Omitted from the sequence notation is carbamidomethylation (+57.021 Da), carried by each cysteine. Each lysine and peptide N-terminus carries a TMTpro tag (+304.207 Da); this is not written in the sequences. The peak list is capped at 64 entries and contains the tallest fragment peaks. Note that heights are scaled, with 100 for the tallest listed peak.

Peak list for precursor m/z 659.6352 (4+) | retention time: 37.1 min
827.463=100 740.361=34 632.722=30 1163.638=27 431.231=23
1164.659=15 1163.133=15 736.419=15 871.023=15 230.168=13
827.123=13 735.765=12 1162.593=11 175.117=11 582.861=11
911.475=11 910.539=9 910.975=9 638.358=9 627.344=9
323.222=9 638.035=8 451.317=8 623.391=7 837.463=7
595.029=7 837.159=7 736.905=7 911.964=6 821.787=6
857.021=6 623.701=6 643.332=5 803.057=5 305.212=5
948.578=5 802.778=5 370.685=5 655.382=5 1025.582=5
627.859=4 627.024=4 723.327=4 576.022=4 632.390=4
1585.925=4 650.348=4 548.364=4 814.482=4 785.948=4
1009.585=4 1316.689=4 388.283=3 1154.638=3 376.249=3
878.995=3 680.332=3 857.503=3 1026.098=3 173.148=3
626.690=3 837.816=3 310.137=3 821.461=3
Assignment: AKIQDKEGIPPDQQR [strong] / GKIQEKEGIPPDQQR [very weak]
Chemical formula: C97[13C]21H198N26[15N]6O34; Calculated mass: 2634.5275 Da; Mass error: -6.0 ppm; Bond coverage: 7 of 14; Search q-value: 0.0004
Fragment assignments, assuming the first: 175.117 y1, 305.212 whole tag, 310.137 internal PPD, 370.685 y6²⁺, 376.249 b1, 431.231 y3, 576.022 b7³⁺, 582.861 b5²⁺, 595.029 b8³⁺, 632.722 b9³⁺, 655.382 p-NH3⁴⁺, 723.327 y6-NH3, 735.765 b12³⁺, 740.361 y6, 948.578 b9²⁺

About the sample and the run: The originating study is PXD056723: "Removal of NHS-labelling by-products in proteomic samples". Species in the dataset: Homo sapiens and Bos taurus. Experimental condition: strain: Expi293; material: cell line tryptic peptides; treatment: Tris quench. Digest: trypsin. Instrument: Orbitrap Ascend (fragmentation by HCD).